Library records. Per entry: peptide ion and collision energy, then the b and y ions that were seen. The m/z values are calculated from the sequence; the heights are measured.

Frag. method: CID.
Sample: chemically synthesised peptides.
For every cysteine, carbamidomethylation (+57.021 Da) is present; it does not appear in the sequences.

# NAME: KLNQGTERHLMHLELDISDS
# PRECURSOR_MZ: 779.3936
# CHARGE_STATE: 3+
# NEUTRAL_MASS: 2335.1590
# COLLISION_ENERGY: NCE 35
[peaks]
221.077 <1> (y2); 242.186 <1> (b2); 308.109 <3> (y3); 356.229 <1> (b3);
421.193 <5> (y4); 464.254 <1> (b8 2+); 484.288 <1> (b4); 514.748 <1> (y9 2+);
532.783 <3> (b9 2+); 536.220 <3> (y5); 541.309 <1> (b5); 580.269 <1> (y10 2+);
589.325 <10> (b10 2+); 642.357 <2> (b6); 649.304 <5> (y6); 654.846 <13> (b11 2+);
705.340 <2> (y12 2+); 723.375 <25> (b12 2+); 779.917 <1> (b13 2+); 783.391 <1> (y13 2+);
844.438 <38> (b14 2+); 847.912 <1> (y14 2+); 891.431 <4> (y8); 898.436 <1> (y15 2+);
900.981 <34> (b15 2+); 926.947 <1> (y16 2+); 927.501 <3> (b8); 958.494 <100> (b16 2+);
990.976 <2> (y17 2+); 1015.036 <89> (b17 2+); 1028.490 <4> (y9); 1047.997 <8> (y18 2+);
1058.552 <34> (b18 2+); 1064.560 <1> (b9); 1104.539 <20> (y19 2+); 1116.066 <11> (b19 2+);
1159.530 <3> (y10); 1177.644 <1> (b10); 1272.614 <1> (y11); 1308.684 <1> (b11);
1409.673 <1> (y12); 1445.743 <1> (b12); 1558.827 <1> (b13)

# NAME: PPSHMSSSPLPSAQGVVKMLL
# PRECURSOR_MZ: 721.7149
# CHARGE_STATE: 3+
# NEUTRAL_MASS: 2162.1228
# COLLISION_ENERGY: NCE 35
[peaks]
210.106 <1> (b4 2+); 245.186 <15> (y2); 282.145 <3> (b3); 302.199 <1> (y5 2+);
319.142 <1> (b6 2+); 362.658 <3> (b7 2+); 376.226 <8> (y3); 380.243 <5> (y7 2+);
406.174 <5> (b8 2+); 419.204 <5> (b4); 444.273 <7> (y8 2+); 454.700 <12> (b9 2+);
504.321 <30> (y4); 511.242 <35> (b10 2+); 523.307 <5> (y10 2+); 550.244 <7> (b5);
559.769 <30> (b11 2+); 571.834 <53> (y11 2+); 603.285 <38> (b12 2+); 603.390 <38> (y5);
628.376 <35> (y12 2+); 637.276 <10> (b6); 638.803 <19> (b13 2+); 724.308 <1> (b7);
731.343 <14> (b15 2+); 759.480 <33> (y7); 763.934 <6> (y15 2+); 780.877 <56> (b16 2+);
807.450 <6> (y16 2+); 811.340 <12> (b8); 830.412 <100> (b17 2+); 887.538 <17> (y8);
908.393 <22> (b9); 941.500 <6> (y18 2+); 958.575 <12> (y9); 985.016 <4> (y19 2+);
1021.477 <56> (b10); 1033.542 <7> (y20 2+); 1045.607 <7> (y10); 1118.530 <3> (b11);
1142.660 <18> (y11); 1205.562 <1> (b12); 1255.744 <5> (y12); 1276.599 <3> (b13);
1659.816 <1> (b17)

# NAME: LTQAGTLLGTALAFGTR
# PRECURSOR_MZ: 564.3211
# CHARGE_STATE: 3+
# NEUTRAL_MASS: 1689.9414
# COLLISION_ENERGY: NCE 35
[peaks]
167.098 <2> (y3 2+); 175.119 <4> (y1); 215.139 <29> (b2); 276.150 <15> (y5 2+);
276.167 <15> (y2); 332.692 <6> (y6 2+); 333.188 <61> (y3); 343.198 <15> (b3);
368.211 <3> (y7 2+); 414.235 <44> (b4); 447.246 <4> (y9 2+); 471.256 <7> (b5);
480.257 <100> (y4); 551.294 <95> (y5); 572.304 <18> (b6); 610.854 <9> (y12 2+);
639.364 <12> (y13 2+); 664.378 <63> (y6); 674.883 <9> (y14 2+); 685.388 <35> (b7);
735.415 <23> (y7); 738.912 <56> (y15 2+); 789.436 <7> (y16 2+); 798.472 <36> (b8);
836.462 <4> (y8); 855.493 <7> (b9); 893.484 <14> (y9); 956.541 <13> (b10);
1006.568 <1> (y10); 1027.578 <52> (b11); 1119.652 <1> (y11); 1140.662 <9> (b12);
1211.699 <24> (b13)

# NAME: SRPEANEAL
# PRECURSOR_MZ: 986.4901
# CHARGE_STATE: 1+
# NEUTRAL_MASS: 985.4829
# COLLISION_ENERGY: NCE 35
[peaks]
332.182 <1> (y3); 341.193 <4> (b3); 470.236 <44> (b4); 517.262 <2> (y5);
541.273 <21> (b5); 646.304 <1> (y6); 655.316 <25> (b6); 743.357 <56> (y7);
784.358 <100> (b7); 855.396 <30> (b8); 899.458 <4> (y8)

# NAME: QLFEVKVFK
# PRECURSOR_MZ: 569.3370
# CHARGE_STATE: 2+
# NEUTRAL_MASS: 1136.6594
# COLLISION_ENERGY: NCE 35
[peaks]
242.150 <24> (b2); 261.176 <3> (y4 2+); 294.181 <39> (y2); 373.216 <5> (b6 2+);
375.231 <10> (y6 2+); 389.218 <16> (b3); 393.250 <31> (y3); 448.766 <52> (y7 2+);
496.284 <29> (b8 2+); 505.308 <46> (y8 2+); 518.261 <17> (b4); 521.345 <50> (y4);
617.329 <14> (b5); 620.413 <49> (y5); 745.424 <13> (b6); 749.456 <42> (y6);
844.493 <15> (b7); 896.524 <100> (y7); 991.561 <27> (b8); 1009.608 <11> (y8)

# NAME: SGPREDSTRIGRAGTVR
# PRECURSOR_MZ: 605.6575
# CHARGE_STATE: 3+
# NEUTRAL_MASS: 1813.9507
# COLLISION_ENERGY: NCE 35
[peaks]
175.119 <4> (y1); 242.114 <1> (b3); 252.150 <1> (y5 2+); 264.132 <1> (b5 2+);
274.187 <1> (y2); 321.646 <1> (b6 2+); 330.201 <1> (y6 2+); 358.712 <3> (y7 2+);
365.162 <1> (b7 2+); 375.235 <1> (y3); 398.215 <5> (b4); 415.254 <8> (y8 2+);
415.686 <8> (b8 2+); 432.257 <5> (y4); 493.736 <21> (b9 2+); 503.294 <15> (y5);
527.257 <20> (b5); 543.828 <4> (y10 2+); 550.278 <2> (b10 2+); 578.789 <44> (b11 2+);
587.344 <100> (y11 2+); 642.284 <91> (b6); 644.858 <17> (y12 2+); 656.839 <6> (b12 2+);
659.395 <6> (y6); 692.358 <6> (b13 2+); 709.379 <5> (y13 2+); 716.416 <3> (y7);
720.869 <5> (b14 2+); 729.316 <6> (b7); 771.393 <3> (b15 2+); 787.430 <3> (y14 2+);
820.927 <52> (b16 2+); 829.500 <26> (y8); 830.364 <31> (b8); 835.956 <1> (y15 2+);
864.467 <1> (y16 2+); 985.601 <1> (y9); 986.465 <1> (b9); 1086.649 <1> (y10);
1099.549 <1> (b10); 1156.571 <1> (b11)

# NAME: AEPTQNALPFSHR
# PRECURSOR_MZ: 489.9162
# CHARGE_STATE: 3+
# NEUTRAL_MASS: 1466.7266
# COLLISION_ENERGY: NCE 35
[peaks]
175.119 <1> (y1); 201.087 <21> (b2); 298.140 <1> (b3); 312.178 <1> (y2);
322.169 <5> (y5 2+); 378.711 <1> (y6 2+); 399.187 <1> (b4); 414.230 <2> (y7 2+);
471.251 <4> (y8 2+); 527.246 <1> (b5); 535.281 <1> (y9 2+); 546.278 <1> (y4);
585.804 <3> (y10 2+); 634.331 <100> (y11 2+); 641.289 <1> (b6); 643.331 <4> (y5);
647.315 <1> (b12 2+); 698.852 <1> (y12 2+); 712.326 <2> (b7); 756.415 <1> (y6);
825.410 <1> (b8); 827.452 <1> (y7); 922.463 <1> (b9); 941.495 <1> (y8)

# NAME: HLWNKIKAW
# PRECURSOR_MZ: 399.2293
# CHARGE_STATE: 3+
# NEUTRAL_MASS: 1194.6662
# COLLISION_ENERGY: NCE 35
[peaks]
205.097 <45> (y1); 219.118 <3> (b3 2+); 251.150 <65> (b2); 259.160 <25> (y4 2+);
276.134 <18> (y2); 276.140 <18> (b4 2+); 323.208 <15> (y5 2+); 340.187 <6> (b5 2+);
380.229 <14> (y6 2+); 396.729 <1> (b6 2+); 404.229 <19> (y3); 437.230 <24> (b3);
460.777 <19> (b7 2+); 473.269 <60> (y7 2+); 496.295 <38> (b8 2+); 517.313 <100> (y4);
529.811 <60> (y8 2+); 551.273 <28> (b4); 645.408 <11> (y5); 679.367 <19> (b5);
759.451 <8> (y6); 792.452 <3> (b6); 945.531 <1> (y7)